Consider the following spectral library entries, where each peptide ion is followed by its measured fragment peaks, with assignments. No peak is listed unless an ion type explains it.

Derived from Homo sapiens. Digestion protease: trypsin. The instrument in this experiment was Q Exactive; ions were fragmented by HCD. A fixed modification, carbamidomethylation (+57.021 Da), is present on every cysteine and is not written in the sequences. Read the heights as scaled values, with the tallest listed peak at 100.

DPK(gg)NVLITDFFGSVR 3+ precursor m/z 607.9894
[120.081,100] imm F
[175.119,39] y1+
[187.145,15] IT-CO internal
[189.087,9] TD-CO internal
[215.139,14] IT internal
[217.082,27] TD internal
[361.220,13] y3+
[418.242,99] y4+
[437.215,9] b3-H2O+
[455.227,12] b3+
[456.258,8] K(gg)NV internal
[553.312,10] PK(gg)NV internal
[565.311,88] y5+
[569.342,8] K(gg)NVL internal
[651.310,10] b5-NH3+
[666.394,9] PK(gg)NVL internal
[668.338,33] b5+
[712.380,72] y6+
[764.399,12] b6-NH3+
[781.422,43] b6+
[827.407,44] y7+
[894.509,10] b7+
[928.454,62] y8+
[1041.540,21] y9+
Estimated confidence: very high, 99%

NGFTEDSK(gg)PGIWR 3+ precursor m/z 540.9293
[102.056,8] imm E
[120.081,63] imm F
[144.077,7] a2+
[159.092,7] imm W
[172.072,16] b2+
[175.119,20] y1+
[314.683,28] y5++
[319.141,14] b3+
[361.199,10] y2+
[479.265,7] y7++
[531.306,19] y4+
[628.359,100] y5+
Estimated confidence: very high, 99%

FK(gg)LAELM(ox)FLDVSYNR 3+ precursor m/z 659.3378
[102.056,8] imm E
[120.081,100] imm F
[136.076,36] imm Y
[157.134,11] LA-CO internal
[175.119,22] y1+
[185.129,14] LA internal
[201.124,9] LD-CO internal
[229.119,6] LD internal
[539.260,18] y4+
[638.329,25] y5+
[703.379,8] b5+
[753.354,32] y6+
[816.465,12] b6+
[866.437,10] y7+
[963.500,7] b7+
[1013.510,9] y8+
Estimated confidence: very high, 99%

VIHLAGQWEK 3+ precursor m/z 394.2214
[102.056,19] imm E
[110.072,100] imm H
[129.103,52] y1-H2O+
[130.087,39] y1-NH3+
[147.113,46] y1+
[159.092,26] imm W
[185.165,18] a2+
[258.145,18] y2-H2O+
[276.156,12] y2+
[350.219,42] b3+
[364.235,16] IHL internal
[462.236,18] y3+
[484.752,16] y8++
[718.355,16] y6+
[831.438,18] y7+
Estimated confidence: very high, 99%

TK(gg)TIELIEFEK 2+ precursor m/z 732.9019
[102.056,17] imm E
[120.081,100] imm F
[129.103,80] y1-H2O+
[130.087,43] y1-NH3+
[147.113,75] y1+
[187.145,86] TI-CO internal
[199.181,94] LI-CO internal
[215.139,41] TI internal
[227.176,53] LI internal
[243.134,24] IE internal
[258.145,31] y2-H2O+
[276.156,25] y2+
[344.196,77] b2+
[423.225,70] y3+
[445.242,31] b3+
[457.268,25] b7++
[534.258,17] y4-H2O+
[552.268,52] y4+
[665.353,29] y5+
[778.438,29] y6+
[907.480,44] y7+
[1020.567,30] y8+
[1121.613,94] y9+
Estimated confidence: very high, 99%